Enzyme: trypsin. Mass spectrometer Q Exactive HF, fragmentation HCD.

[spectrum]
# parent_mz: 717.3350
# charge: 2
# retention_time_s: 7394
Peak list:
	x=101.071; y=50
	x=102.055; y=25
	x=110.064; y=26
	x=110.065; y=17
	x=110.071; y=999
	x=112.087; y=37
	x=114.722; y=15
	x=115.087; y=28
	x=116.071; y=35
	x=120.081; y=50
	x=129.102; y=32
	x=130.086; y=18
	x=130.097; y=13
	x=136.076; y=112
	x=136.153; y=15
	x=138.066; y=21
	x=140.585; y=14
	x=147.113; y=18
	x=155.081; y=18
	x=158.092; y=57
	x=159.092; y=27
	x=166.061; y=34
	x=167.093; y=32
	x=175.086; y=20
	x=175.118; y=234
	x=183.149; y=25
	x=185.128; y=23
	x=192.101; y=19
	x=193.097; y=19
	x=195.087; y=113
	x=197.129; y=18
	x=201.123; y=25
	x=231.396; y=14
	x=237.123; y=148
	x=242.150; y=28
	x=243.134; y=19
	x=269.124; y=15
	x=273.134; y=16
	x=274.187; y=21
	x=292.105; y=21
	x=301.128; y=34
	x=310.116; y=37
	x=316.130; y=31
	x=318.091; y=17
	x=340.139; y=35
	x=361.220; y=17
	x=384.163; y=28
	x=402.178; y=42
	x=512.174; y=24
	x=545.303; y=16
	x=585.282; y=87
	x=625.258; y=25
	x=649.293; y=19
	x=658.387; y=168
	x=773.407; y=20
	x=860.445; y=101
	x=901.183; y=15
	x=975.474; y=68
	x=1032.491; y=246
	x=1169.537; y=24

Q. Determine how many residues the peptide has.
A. The peptide has 12 residues.

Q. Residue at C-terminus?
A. R, arginine.

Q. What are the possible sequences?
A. TYHGDSDLQLER
Confidence: firm, 99%
Runners-up: none close

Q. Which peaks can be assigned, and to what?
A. 101.071 is Imm-Q; 102.055 is Imm-E; 110.071 is Imm-H; 112.087 is Imm-R-NH3; 136.076 is Imm-Y; 158.092 is y_1-NH3; 167.093 is internal-HG-CO; 175.118 is y_1; 195.087 is internal-HG; 237.123 is a_2; 242.150 is internal-LQ; 243.134 is internal-LE; 273.134 is internal-YH-CO; 301.128 is internal-YH; 310.116 is internal-HGD; 318.091 is internal-DSD; 384.163 is b_3-H2O; 402.178 is b_3; 545.303 is y_4; 585.282 is y_10 2+; 658.387 is y_5; 773.407 is y_6; 860.445 is y_7; 975.474 is y_8; 1032.491 is y_9; 1169.537 is y_10

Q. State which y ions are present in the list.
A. y1, y4, y5, y6, y7, y8, y9 and y10.

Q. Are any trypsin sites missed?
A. Missed cleavages: none.